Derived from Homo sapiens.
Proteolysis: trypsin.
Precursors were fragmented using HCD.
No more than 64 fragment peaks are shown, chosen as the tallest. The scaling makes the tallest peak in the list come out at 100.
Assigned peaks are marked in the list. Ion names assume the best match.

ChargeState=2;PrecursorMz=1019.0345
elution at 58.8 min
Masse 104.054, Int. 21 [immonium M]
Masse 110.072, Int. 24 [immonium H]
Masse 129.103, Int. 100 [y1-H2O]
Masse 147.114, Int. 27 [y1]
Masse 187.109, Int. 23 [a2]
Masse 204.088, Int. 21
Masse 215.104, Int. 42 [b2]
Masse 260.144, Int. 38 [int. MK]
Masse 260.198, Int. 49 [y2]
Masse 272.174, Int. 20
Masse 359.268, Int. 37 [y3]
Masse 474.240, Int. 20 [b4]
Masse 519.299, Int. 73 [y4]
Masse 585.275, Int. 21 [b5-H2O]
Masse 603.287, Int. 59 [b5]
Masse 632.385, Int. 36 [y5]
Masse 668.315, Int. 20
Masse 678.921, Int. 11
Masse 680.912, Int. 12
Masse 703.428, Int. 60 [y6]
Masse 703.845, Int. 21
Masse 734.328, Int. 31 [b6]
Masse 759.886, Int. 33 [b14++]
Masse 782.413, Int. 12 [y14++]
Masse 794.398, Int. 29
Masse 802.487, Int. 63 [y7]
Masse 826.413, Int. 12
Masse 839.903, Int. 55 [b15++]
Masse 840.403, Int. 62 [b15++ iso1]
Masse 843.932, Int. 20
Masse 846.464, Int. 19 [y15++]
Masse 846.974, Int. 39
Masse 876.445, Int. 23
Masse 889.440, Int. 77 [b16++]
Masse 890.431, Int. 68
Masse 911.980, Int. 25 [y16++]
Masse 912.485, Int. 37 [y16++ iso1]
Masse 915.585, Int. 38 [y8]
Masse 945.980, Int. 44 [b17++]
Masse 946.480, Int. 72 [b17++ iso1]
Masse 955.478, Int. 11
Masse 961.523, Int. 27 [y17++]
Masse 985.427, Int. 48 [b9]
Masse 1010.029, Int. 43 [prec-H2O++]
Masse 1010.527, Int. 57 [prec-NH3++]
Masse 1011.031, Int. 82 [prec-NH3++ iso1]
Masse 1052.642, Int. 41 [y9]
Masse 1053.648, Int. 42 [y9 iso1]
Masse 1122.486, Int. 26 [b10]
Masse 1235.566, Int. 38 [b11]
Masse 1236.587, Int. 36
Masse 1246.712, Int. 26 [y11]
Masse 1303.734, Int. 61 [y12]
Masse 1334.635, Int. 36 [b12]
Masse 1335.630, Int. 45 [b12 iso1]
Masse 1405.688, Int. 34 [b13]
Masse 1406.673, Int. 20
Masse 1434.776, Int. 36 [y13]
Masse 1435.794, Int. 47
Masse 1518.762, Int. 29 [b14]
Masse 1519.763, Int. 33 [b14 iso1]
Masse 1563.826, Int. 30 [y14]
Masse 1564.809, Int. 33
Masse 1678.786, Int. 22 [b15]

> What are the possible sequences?
DVMKEMGGHHIVALC[Carbamidomethyl]VLK
Probability: 99%

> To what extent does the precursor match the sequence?
Computed m/z 1019.0257, giving +8.6 ppm error.

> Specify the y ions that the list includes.
y1, y2, y3, y4, y5, y6, y7, y8, y9, y11, y12, y13, y14, y15, y16 and y17.